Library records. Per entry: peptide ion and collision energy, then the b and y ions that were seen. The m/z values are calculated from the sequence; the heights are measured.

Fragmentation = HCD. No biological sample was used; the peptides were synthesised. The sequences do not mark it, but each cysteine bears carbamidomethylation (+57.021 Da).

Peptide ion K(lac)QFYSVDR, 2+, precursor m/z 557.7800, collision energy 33
{175.119, 100%} = y1
{290.146, 7%} = y2
{329.182, 47%} = b2
{389.214, 5%} = y3
{476.246, 36%} = y4
{476.250, 36%} = b3
{639.310, 29%} = y5
{639.314, 29%} = b4
{786.378, 58%} = y6
{914.437, 8%} = y7

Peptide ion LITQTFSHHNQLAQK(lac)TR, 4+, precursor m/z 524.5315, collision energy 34
{175.119, 33%} = y1
{202.119, 6%} = y4³⁺
{227.175, 31%} = b2
{238.645, 3%} = y3²⁺
{276.167, 24%} = y2
{302.674, 4%} = y4²⁺
{328.223, 3%} = b3
{476.283, 47%} = y3
{584.315, 14%} = y9²⁺
{590.299, 9%} = b10²⁺
{604.341, 92%} = y4
{623.650, 6%} = y15³⁺
{652.845, 17%} = y10²⁺
{654.328, 21%} = b11²⁺
{675.378, 100%} = y5
{696.361, 12%} = y11²⁺
{710.870, 5%} = b12²⁺
{769.895, 21%} = y12²⁺
{788.462, 26%} = y6
{884.448, 4%} = y14²⁺
{916.521, 13%} = y7
{934.972, 5%} = y15²⁺
{1030.564, 24%} = y8
{1167.623, 21%} = y9

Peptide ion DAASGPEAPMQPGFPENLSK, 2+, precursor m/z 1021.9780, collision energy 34
{147.113, 10%} = y1
{187.071, 9%} = b2
{234.145, 6%} = y2
{258.108, 11%} = b3
{347.229, 5%} = y3
{461.272, 7%} = y4
{687.367, 64%} = y6
{699.294, 9%} = b8
{834.436, 6%} = y7
{891.457, 10%} = y8
{988.510, 100%} = y9
{1344.662, 42%} = y12
{1415.699, 8%} = y13
{1641.794, 7%} = y15

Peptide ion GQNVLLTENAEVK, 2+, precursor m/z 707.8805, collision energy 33
{147.113, 89%} = y1
{186.087, 19%} = b2
{246.181, 21%} = y2
{345.177, 25%} = y6²⁺
{375.224, 13%} = y3
{446.261, 11%} = y4
{560.304, 25%} = y5
{679.370, 89%} = y12²⁺
{689.346, 14%} = y6
{790.394, 54%} = y7
{903.478, 100%} = y8
{1016.562, 81%} = y9

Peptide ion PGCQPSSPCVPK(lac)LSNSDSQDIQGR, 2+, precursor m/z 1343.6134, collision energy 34
{175.119, 45%} = y1
{232.140, 28%} = y2
{473.283, 50%} = y4
{803.401, 51%} = y7
{1616.787, 100%} = y14

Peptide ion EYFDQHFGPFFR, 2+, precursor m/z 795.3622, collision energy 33
{175.119, 34%} = y1
{293.113, 24%} = b2
{322.187, 9%} = y2
{440.182, 2%} = b3
{454.232, 18%} = y7²⁺
{469.256, 2%} = y3
{518.262, 5%} = y8²⁺
{555.209, 3%} = b4
{566.309, 23%} = y4
{575.775, 6%} = y9²⁺
{623.330, 96%} = y5
{649.309, 11%} = y10²⁺
{683.267, 3%} = b5
{730.841, 4%} = y11²⁺
{770.398, 100%} = y6
{820.326, 10%} = b6
{907.457, 62%} = y7
{967.394, 4%} = b7
{1035.516, 22%} = y8
{1150.543, 30%} = y9
{1268.537, 2%} = b10
{1297.611, 18%} = y10

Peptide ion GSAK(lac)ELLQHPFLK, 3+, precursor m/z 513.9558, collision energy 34
{145.061, 22%} = b2
{147.113, 33%} = y1
{216.098, 2%} = b3
{260.197, 23%} = y2
{321.192, 5%} = y5²⁺
{385.221, 2%} = y6²⁺
{407.265, 15%} = y3
{416.214, 4%} = b4
{441.763, 13%} = y7²⁺
{498.305, 8%} = y8²⁺
{504.318, 100%} = y4
{545.257, 3%} = b5
{562.827, 13%} = y9²⁺
{641.377, 30%} = y5
{662.885, 21%} = y10²⁺
{698.403, 10%} = y11²⁺
{769.436, 24%} = y6
{882.520, 33%} = y7
{995.604, 23%} = y8
{1124.646, 21%} = y9

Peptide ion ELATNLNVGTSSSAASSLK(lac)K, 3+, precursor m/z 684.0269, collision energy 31
{147.113, 74%} = y1
{243.134, 43%} = b2
{314.171, 17%} = b3
{317.692, 9%} = y5²⁺
{347.229, 43%} = y2
{460.313, 18%} = y3
{475.761, 2%} = y9²⁺
{519.277, 6%} = y10²⁺
{529.262, 7%} = b5
{547.345, 16%} = y4
{569.801, 2%} = y11²⁺
{634.377, 69%} = y5
{705.414, 100%} = y6
{756.389, 21%} = b7
{776.451, 60%} = y7
{818.431, 2%} = y16²⁺
{855.457, 11%} = b8
{863.483, 34%} = y8
{912.479, 9%} = b9
{950.515, 14%} = y9
{952.484, 3%} = b19²⁺
{1037.547, 24%} = y10
{1100.558, 2%} = b11
{1138.595, 23%} = y11
{1195.616, 17%} = y12

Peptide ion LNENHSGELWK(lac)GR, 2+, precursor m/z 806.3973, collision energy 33
{175.119, 25%} = y1
{228.134, 21%} = b2
{232.140, 25%} = y2
{357.177, 10%} = b3
{432.257, 20%} = y3
{471.220, 6%} = b4
{571.291, 19%} = y9²⁺
{608.279, 18%} = b5
{618.336, 22%} = y4
{628.313, 9%} = y10²⁺
{692.834, 3%} = y11²⁺
{695.311, 10%} = b6
{731.420, 25%} = y5
{749.855, 13%} = y12²⁺
{860.462, 11%} = y6
{881.375, 7%} = b8
{917.484, 69%} = y7
{994.459, 5%} = b9
{1004.516, 100%} = y8
{1141.575, 34%} = y9
{1180.538, 3%} = b10
{1255.618, 14%} = y10
{1380.654, 5%} = b11
{1384.660, 11%} = y11

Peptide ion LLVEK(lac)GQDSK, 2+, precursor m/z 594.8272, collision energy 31
{147.113, 67%} = y1
{227.175, 100%} = b2
{234.145, 39%} = y2
{326.244, 10%} = b3
{349.172, 16%} = y3
{367.688, 4%} = y6²⁺
{432.209, 17%} = y7²⁺
{455.286, 2%} = b4
{477.230, 5%} = y4
{481.743, 4%} = y8²⁺
{521.774, 6%} = b9²⁺
{534.252, 50%} = y5
{538.285, 2%} = y9²⁺
{655.403, 6%} = b5
{840.483, 3%} = b7
{863.411, 37%} = y7
{962.479, 68%} = y8
{1075.563, 14%} = y9

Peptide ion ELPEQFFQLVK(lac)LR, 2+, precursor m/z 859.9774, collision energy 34
{175.119, 100%} = y1
{243.134, 9%} = b2
{288.203, 19%} = y2
{488.319, 20%} = y3
{828.530, 17%} = y6
{975.599, 28%} = y7
{1122.667, 26%} = y8
{1250.726, 15%} = y9
{1476.821, 10%} = y11